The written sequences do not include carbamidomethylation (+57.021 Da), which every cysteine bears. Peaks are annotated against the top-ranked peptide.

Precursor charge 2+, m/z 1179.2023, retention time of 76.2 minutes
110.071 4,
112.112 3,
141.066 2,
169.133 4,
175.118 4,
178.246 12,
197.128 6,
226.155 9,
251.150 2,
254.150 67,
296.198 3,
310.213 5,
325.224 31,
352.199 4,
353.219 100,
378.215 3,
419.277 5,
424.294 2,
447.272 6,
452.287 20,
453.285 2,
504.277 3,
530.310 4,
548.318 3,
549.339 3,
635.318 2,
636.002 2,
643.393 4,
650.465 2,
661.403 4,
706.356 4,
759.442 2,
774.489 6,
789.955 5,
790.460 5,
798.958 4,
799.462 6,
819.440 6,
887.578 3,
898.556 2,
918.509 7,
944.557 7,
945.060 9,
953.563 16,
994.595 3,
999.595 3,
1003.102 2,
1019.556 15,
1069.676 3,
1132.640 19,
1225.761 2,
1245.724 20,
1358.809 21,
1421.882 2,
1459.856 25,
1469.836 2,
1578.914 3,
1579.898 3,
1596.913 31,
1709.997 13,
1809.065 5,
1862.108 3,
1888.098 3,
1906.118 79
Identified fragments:
- 175.118: y1
- 504.277: y4
- 635.318: y5
- 706.356: y6
- 819.440: y7
- 918.509: y8
- 1019.556: y9
- 1132.640: y10
- 1245.724: y11
- 1358.809: y12
- 1459.856: y13
- 1596.913: y14
- 798.958: y14^2
- 1709.997: y15
- 1809.065: y16
- 1906.118: y17
- 953.563: y17^2
- 1003.102: y18^2
- 141.066: b2
- 254.150: b3
- 353.219: b4
- 452.287: b5
- 549.339: b6
- 898.556: b9
- 999.595: b10
- 1225.761: b12
- 1578.914: y14-18
- 1579.898: y14-17
- 789.955: y14-18^2
- 1888.098: y17-18
- 944.557: y17-18^2
- 1421.882: b14-18
- 226.155: a3
- 325.224: a4
- 424.294: a5
- 169.133: int(VP-28)
- 197.128: int(VP)
- 251.150: int(IH)
- 296.198: int(VVP)
- 310.213: int(PVI)
- 352.199: int(IHT)
- 447.272: int(PVIH)
- 548.318: int(PVIHT)
- 661.403: int(PVIHTL)
- 110.071: imm H
- 790.460: y14-18^2+i
- 799.462: y14^2+i
- 945.060: y17-18^2+i
Match: [+26.0157]-GGIVVPVIHTLLLTVLAMSIER (90%)
PTMs: an acetaldehyde adduct on the N-terminus | Calculated monoisotopic mass: 2356.3916 Da | Share of listed intensity explained: 91% | Bond coverage: 18 of 21 | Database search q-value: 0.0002 | Observed mass: 2356.390 Da

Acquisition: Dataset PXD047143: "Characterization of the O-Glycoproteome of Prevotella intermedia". This one is from Prevotella intermedia ATCC 25611 = DSM 20706. Experimental condition: strain: ATCC 25611. The peptides result from digestion with trypsin. Data were collected on Orbitrap Fusion Lumos.